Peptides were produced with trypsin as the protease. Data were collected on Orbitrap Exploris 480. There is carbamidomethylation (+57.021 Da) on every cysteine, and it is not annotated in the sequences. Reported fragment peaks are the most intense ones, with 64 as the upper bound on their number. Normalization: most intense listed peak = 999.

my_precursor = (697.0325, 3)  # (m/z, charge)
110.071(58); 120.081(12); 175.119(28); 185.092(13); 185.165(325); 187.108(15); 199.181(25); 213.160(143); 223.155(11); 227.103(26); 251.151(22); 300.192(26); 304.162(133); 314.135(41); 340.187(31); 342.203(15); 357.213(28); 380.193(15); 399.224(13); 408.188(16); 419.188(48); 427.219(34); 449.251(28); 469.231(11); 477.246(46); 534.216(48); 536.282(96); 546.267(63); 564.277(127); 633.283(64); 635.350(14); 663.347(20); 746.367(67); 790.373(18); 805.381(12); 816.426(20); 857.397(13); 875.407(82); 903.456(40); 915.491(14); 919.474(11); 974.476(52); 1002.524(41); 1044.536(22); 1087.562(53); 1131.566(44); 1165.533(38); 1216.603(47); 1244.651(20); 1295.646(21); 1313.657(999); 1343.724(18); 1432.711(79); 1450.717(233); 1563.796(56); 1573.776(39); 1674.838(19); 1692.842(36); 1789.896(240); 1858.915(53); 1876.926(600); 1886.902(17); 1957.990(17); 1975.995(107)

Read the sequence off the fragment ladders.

The 3+ precursor at m/z 697.0325 corresponds to a neutral mass of 2088.076 Da.

Beginning at water plus a proton (19.018), read the y ions from the C-terminus:
y1 175.119: +156.101 = R
y2 304.162: +129.043 = E
y3 419.188: +115.026 = D
y4 534.216: +115.028 = D
y5 633.283: +99.067 = V
y6 746.367: +113.084 = L/I
y7 875.407: +129.040 = E
y8 974.476: +99.069 = V
y9 1087.562: +113.086 = L/I
y10 1216.603: +129.041 = E
y11 1313.657: +97.054 = P
y12 1450.717: +137.060 = H
y13 1563.796: +113.079 = L/I
y14 1692.842: +129.046 = E
y15 1789.896: +97.054 = P
y16 1876.926: +87.030 = S
y17 1975.995: +99.069 = V
Taking the last y ion from MH+ leaves 113.09 = L/I

b-ion series, N-terminus onward, starting at 1.007 (a proton):
b2 213.160: +212.153 = tentatively L/I + V, order unknown
b3 300.192: +87.032 = S
b 1002.524: +702.332 = an open gap
b 1343.724: +341.200 = an open gap

Matched to IVSPELHPELVELVDDER, 2088.074 Da calc. The ladders do not distinguish L from I.

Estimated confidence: 0.99
Identified fragments: 1313.657 y11, 1876.926 y16, 185.165 a2, 1789.896 y15, 1450.717 y12, 213.160 b2, 304.162 y2, 1975.995 y17, 875.407 y7, 1432.711 y12-H2O, 746.367 y6, 633.283 y5, 110.071 immonium H, 1563.796 y13, 1087.562 y9, 1858.915 y16-H2O, 974.476 y8, 534.216 y4, 419.188 y3, 1216.603 y10, 477.246 int PELH, 314.135 int SPE, 1002.524 b9, 1692.842 y14, 427.219 int SPEL, 340.187 int PEL, 175.119 y1, 300.192 b3, 227.103 int PE, 251.151 int LH, 1295.646 y11-H2O, 1674.838 y14-H2O, 1343.724 b12, 1957.990 y17-H2O, 380.193 int ELH, 187.108 int VS, 342.203 int ELV, 857.397 y7-H2O, 185.092 int SP, 223.155 int LH-CO